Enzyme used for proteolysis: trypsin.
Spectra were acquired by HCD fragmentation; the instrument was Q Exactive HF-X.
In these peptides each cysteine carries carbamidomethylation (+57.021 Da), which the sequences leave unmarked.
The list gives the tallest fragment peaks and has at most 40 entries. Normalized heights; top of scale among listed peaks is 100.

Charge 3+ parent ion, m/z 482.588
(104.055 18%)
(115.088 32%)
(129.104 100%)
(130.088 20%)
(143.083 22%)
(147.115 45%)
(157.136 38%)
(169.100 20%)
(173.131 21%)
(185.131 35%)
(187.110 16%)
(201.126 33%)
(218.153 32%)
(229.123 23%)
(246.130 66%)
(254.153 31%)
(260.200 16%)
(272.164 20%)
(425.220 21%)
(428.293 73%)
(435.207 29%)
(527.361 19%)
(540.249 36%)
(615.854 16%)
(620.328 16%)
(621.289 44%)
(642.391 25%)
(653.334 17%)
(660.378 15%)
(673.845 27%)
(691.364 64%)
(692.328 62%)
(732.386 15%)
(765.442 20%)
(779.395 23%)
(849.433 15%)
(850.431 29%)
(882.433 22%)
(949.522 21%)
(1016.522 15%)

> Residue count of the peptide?
It has 14 residues.

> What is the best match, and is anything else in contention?
VSDKDGAMDVPAIK [very high, 99%]

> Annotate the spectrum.
  104.055 immonium M
  129.104 y1-H2O
  130.088 y1-NH3
  147.115 y1
  169.100 b2-H2O
  187.110 b2
  260.200 y2
  428.293 y4
  527.361 y5
  642.391 y6
  673.845 y13++
  1016.522 y10
Probably mixed in: ASIAWGCAK (2+, m/z 482.25): y2 218.153, b3 272.164, y4 435.207, y5 621.289, y6 692.328